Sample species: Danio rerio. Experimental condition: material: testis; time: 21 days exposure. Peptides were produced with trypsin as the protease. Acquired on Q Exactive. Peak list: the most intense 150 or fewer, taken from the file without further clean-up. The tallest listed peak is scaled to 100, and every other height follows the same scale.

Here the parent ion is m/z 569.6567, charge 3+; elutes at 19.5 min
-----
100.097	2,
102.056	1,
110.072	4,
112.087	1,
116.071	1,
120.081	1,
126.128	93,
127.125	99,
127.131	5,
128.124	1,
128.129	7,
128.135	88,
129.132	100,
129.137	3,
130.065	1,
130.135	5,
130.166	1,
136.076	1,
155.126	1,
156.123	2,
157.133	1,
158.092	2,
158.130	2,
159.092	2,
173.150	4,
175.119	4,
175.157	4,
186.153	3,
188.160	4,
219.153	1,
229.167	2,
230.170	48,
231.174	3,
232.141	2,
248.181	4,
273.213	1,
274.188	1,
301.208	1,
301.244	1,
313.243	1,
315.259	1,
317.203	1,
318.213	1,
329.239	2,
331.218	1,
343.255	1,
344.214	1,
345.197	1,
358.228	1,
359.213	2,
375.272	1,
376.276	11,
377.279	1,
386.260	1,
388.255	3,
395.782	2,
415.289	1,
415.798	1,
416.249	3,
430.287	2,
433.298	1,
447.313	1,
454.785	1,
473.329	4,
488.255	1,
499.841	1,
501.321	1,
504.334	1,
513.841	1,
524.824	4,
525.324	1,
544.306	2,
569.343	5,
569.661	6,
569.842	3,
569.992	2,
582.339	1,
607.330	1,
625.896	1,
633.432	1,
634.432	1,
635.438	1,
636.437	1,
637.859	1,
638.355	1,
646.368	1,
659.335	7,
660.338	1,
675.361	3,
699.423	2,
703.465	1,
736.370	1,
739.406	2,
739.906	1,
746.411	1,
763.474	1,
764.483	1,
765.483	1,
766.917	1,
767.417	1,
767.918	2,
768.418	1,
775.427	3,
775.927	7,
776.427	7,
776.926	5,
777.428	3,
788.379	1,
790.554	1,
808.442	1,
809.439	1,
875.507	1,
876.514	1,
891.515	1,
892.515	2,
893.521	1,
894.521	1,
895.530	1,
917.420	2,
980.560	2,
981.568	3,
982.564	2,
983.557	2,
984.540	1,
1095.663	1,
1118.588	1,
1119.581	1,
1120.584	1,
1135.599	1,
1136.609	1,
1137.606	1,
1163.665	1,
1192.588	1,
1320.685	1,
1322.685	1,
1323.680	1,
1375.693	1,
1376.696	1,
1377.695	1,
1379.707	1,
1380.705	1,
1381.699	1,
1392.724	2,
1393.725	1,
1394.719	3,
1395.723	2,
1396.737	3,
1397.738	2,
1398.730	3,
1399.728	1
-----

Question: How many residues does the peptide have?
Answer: Length: 8 residues.

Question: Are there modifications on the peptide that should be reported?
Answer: Yes, specifically a TMT 6/10/11-plex tag on the N-terminus, a TMT 6/10/11-plex tag on K7 and a TMT 6/10/11-plex tag on K8.

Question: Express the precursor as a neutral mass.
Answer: In daltons, 1705.948, from (m/z − 1.00728) × 3.

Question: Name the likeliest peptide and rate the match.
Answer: [TMT6plex]-WQDEEGK[TMT6plex]K[TMT6plex], high

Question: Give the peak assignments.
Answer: 102.06 (Imm-E), 126.13 (reporter ion), 127.13 (reporter ion), 127.13 (reporter ion), 128.12 (reporter ion), 128.13 (reporter ion), 128.14 (reporter ion), 129.13 (reporter ion), 129.14 (reporter ion), 130.14 (reporter ion), 159.09 (Imm-W), 230.17 (intact tag), 231.17 (intact tag iso1), 376.28 (y1+), 377.28 (y1+ iso1), 388.26 (a1+), 395.78 (y3++), 416.25 (b1+), 524.82 (y5++), 525.32 (y5++ iso1), 544.31 (b2+), 569.66 (prec+++), 569.99 (prec+++ iso1), 582.34 (y6++), 637.86 (y7-NH3++), 638.36 (y7-NH3++ iso1), 646.37 (y7++), 659.34 (b3+), 660.34 (b3+ iso1), 788.38 (b4+), 790.55 (y3+), 917.42 (b5+), 1163.67 (y6+)